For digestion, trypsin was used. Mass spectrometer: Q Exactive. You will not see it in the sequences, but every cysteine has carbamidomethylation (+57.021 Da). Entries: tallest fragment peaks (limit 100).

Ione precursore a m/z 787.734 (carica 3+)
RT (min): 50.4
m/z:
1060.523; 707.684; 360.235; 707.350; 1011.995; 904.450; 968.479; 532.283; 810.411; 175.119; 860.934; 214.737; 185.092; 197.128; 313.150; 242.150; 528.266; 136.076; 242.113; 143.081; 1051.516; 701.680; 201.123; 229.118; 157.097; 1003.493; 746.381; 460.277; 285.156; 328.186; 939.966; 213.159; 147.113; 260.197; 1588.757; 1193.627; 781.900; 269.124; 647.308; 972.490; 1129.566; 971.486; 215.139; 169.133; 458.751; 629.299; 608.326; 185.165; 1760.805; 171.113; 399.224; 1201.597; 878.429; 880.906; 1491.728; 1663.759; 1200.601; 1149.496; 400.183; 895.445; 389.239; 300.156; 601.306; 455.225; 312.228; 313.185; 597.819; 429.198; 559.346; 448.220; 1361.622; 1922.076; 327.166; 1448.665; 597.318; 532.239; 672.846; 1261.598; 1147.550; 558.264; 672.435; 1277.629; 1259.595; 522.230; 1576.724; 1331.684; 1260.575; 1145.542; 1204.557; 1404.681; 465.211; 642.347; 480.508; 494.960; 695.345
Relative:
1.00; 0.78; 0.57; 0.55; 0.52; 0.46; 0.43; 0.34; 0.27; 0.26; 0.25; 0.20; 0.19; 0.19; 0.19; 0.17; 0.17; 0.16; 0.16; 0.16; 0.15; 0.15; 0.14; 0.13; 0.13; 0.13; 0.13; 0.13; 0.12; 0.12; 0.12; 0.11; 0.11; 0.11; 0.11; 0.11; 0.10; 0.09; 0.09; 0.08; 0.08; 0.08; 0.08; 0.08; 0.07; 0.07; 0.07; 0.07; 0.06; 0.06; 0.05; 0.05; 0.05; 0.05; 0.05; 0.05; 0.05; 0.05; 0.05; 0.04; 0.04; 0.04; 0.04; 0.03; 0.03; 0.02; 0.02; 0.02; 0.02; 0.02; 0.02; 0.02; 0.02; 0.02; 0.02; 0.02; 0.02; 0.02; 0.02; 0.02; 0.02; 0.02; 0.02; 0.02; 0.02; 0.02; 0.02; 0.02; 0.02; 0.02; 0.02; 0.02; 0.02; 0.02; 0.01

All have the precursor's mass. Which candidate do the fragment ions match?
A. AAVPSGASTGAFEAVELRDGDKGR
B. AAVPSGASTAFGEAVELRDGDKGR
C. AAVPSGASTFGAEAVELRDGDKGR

A, which is AAVPSGASTGAFEAVELRDGDKGR. Matched b and y ions: 18 for A, 16 for B and 16 for C.

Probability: 99%
Matched peaks: {"1060.52": "y21 2+", "707.68": "y21 3+ iso1", "360.24": "y3", "707.35": "y21 3+", "1012.00": "y20 2+", "904.45": "y17 2+", "968.48": "y19 2+", "532.28": "y5", "810.41": "y15 2+", "175.12": "y1", "860.93": "y16 2+", "185.09": "internal PS", "197.13": "internal VP", "313.15": "internal PSGA", "242.15": "b3", "242.11": "internal PSG", "143.08": "b2", "1051.52": "y21-H2O 2+", "201.12": "internal VE-CO", "229.12": "internal VE", "157.10": "internal PS-CO", "746.38": "y13 2+", "939.97": "y18 2+", "781.90": "y14 2+", "647.31": "y6", "169.13": "internal VP-CO", "458.75": "y8 2+", "629.30": "y6-H2O", "608.33": "y11 2+", "171.11": "internal AV", "400.18": "internal PSGAS", "895.45": "y17-H2O 2+", "300.16": "internal EAV", "429.20": "internal EAVE", "672.85": "y12 2+"}